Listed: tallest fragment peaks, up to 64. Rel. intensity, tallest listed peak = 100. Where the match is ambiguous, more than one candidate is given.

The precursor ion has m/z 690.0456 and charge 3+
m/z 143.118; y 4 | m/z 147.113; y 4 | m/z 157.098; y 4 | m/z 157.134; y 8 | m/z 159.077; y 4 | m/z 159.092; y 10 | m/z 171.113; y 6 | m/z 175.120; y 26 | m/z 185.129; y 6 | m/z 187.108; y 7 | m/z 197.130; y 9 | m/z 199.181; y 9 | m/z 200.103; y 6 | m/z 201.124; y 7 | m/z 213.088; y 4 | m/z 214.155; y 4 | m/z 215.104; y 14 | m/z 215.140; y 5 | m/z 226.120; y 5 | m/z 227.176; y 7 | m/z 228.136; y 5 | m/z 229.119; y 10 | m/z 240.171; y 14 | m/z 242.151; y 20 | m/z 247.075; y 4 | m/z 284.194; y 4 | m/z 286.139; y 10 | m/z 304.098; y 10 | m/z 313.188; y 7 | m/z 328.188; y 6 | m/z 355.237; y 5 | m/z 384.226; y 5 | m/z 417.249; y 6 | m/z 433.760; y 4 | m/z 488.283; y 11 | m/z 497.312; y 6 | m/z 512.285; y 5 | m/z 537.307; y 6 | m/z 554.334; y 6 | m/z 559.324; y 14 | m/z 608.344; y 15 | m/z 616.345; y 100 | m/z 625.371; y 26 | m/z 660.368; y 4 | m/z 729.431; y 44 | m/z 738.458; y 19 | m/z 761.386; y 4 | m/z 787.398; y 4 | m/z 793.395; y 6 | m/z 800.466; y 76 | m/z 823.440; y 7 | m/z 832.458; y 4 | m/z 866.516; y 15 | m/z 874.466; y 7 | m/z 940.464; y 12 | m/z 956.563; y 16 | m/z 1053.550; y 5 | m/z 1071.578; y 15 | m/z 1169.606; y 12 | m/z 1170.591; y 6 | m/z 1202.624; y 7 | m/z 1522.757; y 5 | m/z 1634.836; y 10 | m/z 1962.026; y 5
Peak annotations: y6 = 616.35 | y8 = 800.47 | y7 = 729.43 | b6 = 625.37 | y1 = 175.12 | b2 = 242.15 | b7 = 738.46 | y10 = 956.56 | y11 = 1071.58 | b8 = 866.52 | b6-NH3 = 608.34 | y5 = 559.32 | b11 = 1169.61 | y4 = 488.28 | internal MDG = 304.10 | internal LI-CO = 199.18 | internal AL-CO = 157.13 | internal IQA = 313.19 | internal LI = 227.18 | y12 = 1202.62 | internal AL = 185.13 | y3 = 417.25 | b5 = 554.33 | internal QA = 200.10 | internal VA = 171.11 | b5-NH3 = 537.31 | b3 = 355.24 | internal IQAA = 384.23 | internal GVA = 228.14 | a2 = 214.16 | internal GV = 157.10 | internal MD = 247.08 | internal VA-CO = 143.12
Possible sequences:
1. QLIQAALQMDGVALGAALER: secure, 98%
Elemental formula: C89H154N26O28S
Calculated monoisotopic mass: 2067.1147 Da
Mass error: +0.2 ppm
Cleavages seen: 16 of 19
Order taken from the database: Q1-L2, Q4-A5, L18-E19

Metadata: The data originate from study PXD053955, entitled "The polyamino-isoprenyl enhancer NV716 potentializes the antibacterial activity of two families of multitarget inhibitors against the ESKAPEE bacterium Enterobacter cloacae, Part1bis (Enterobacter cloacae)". The analysed material came from Enterobacter cloacae. Conditions of this sample: strain: ATCC 23355; material: cell lysate; extract: streptavidin enrichment of click-labelled proteins. Proteins were cut into peptides with trypsin. Run on Q Exactive Plus. Note that fragments of known charge are reported as if singly charged.